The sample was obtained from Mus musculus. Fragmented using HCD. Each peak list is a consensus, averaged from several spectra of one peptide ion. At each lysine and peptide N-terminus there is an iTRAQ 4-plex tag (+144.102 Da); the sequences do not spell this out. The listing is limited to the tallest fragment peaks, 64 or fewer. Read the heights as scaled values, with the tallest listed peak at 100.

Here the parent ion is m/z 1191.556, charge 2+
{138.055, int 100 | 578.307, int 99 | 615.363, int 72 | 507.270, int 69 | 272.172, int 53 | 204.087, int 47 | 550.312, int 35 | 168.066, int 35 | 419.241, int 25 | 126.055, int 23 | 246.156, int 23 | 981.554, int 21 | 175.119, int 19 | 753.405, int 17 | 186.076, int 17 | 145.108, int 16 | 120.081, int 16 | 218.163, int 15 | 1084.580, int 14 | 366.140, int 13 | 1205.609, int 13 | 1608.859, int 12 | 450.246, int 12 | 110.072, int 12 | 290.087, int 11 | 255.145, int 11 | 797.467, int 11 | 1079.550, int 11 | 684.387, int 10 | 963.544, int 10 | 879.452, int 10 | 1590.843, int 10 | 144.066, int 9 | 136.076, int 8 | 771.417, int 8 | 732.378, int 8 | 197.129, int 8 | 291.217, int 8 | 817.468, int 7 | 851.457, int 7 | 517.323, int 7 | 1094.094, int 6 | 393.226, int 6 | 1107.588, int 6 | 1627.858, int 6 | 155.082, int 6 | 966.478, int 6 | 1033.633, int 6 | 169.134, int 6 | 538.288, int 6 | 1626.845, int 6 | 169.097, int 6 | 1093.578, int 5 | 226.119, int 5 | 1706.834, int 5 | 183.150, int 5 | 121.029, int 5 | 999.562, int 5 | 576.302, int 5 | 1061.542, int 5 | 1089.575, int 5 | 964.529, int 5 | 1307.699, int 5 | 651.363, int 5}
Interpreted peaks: [(175.119, "y1"), (272.172, "y2"), (419.241, "y3"), (615.363, "y5"), (246.156, "b1"), (393.226, "b2"), (450.246, "b3"), (507.270, "b4"), (578.307, "b5"), (732.378, "b7"), (879.452, "b8"), (966.478, "b9"), (255.145, "y2-NH3"), (684.387, "y6-H3PO4"), (771.417, "y7-H3PO4"), (981.554, "y9-H3PO4"), (1706.834, "y16-H3PO4"), (1205.609, "b12-H3PO4"), (218.163, "a1"), (550.312, "a5"), (851.457, "a8"), (155.082, "int. PG"), (169.097, "int. AP"), (169.134, "int. PV-CO"), (197.129, "int. PV"), (226.119, "int. GAP"), (120.081, "imm F"), (145.108, "tag ion")]
Sequence: TFGGAPGFSLGS(ph)PLSS(ph)PVFPR (strong); alternatively TFGGAPGFS(ph)LGSPLSS(ph)PVFPR (very weak)
These differ only in where the modification sits.
Modifications: phosphorylation on S12 and phosphorylation on S16
Monoisotopic mass: 2381.0980 Da
Explained intensity: 56%
Protein: Desmin (Des, P31001)
Location: 17-37